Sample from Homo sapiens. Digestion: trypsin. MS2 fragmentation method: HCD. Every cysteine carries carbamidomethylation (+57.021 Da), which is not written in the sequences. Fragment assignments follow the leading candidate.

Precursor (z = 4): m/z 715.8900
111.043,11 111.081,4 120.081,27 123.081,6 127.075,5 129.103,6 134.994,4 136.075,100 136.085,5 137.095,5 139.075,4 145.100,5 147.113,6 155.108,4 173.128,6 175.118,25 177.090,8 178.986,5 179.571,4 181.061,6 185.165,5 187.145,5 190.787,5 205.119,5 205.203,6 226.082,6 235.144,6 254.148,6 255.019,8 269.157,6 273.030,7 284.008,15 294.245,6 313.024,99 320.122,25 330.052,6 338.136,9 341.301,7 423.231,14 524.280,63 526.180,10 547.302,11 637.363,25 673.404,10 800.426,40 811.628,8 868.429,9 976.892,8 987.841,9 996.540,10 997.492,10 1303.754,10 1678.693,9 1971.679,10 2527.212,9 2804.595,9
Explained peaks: 175.118 is y1+, 423.231 is y3+, 524.280 is y4+, 637.363 is y5+, 800.426 is y6+, 996.540 is y8+, 547.302 is y9++, 338.136 is b3+, 320.122 is b3-H2O+, 120.081 is immonium F, 136.075 is immonium Y
Sequence: SSYFTFQLQNIVKPLPPVYLTFTR picked at isotope +1
Certainty: very likely, 85%
Chemical formula: C138H207N31O35
Calculated mass: 2858.5371 Da
Bond coverage: 8 of 23
Protein: Interleukin-13 receptor subunit alpha-2 (IL13RA2, Q14627)
Observed mass: 2859.531 Da (M+1 peak)